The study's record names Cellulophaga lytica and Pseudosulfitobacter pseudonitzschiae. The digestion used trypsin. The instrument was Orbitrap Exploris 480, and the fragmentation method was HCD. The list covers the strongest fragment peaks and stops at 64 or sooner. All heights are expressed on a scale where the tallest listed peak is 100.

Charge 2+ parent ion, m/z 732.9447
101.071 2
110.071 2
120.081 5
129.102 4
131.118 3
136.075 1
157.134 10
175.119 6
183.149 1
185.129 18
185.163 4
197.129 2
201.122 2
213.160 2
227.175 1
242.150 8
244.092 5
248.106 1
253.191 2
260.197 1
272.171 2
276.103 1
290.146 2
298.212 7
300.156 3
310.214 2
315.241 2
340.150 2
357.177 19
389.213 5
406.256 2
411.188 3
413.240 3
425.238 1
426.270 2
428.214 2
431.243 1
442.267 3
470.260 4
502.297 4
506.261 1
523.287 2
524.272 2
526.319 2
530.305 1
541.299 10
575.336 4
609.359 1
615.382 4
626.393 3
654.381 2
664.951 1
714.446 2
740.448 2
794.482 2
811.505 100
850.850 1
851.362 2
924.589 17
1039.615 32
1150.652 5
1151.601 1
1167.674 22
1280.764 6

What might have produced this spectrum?
#1 ALLQDIPVLIVDR, 0.99

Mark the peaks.
175.119 -> y1, 290.146 -> y2, 389.213 -> y3, 502.297 -> y4, 615.382 -> y5, 714.446 -> y6, 811.505 -> y7, 406.256 -> y7^2, 924.589 -> y8, 1039.615 -> y9, 1167.674 -> y10, 1280.764 -> y11, 185.129 -> b2, 298.212 -> b3, 426.270 -> b4, 541.299 -> b5, 654.381 -> b6, 794.482 -> y7-17, 1150.652 -> y10-17, 575.336 -> y10-18^2, 523.287 -> b5-18, 524.272 -> b5-17, 157.134 -> a2, 185.163 -> internal VL-28, 197.129 -> internal PV, 213.160 -> internal VL, 227.175 -> internal LL, 242.150 -> internal LQ, 244.092 -> internal QD, 310.214 -> internal IPV, 357.177 -> internal LQD, 425.238 -> internal DIPV, 470.260 -> internal LLQD, 101.071 -> Imm-Q

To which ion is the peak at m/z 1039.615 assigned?
Peak at m/z 1039.615, assigned y9: the last 9 residues (DIPVLIVDR), charge 1+.

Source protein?
histidine kinase (Celly_2465, F0RI01, Cellulophaga lytica), residues 110 to 122.

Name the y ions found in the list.
y1, y2, y3, y4, y5, y6, y7, y8, y9, y10 and y11.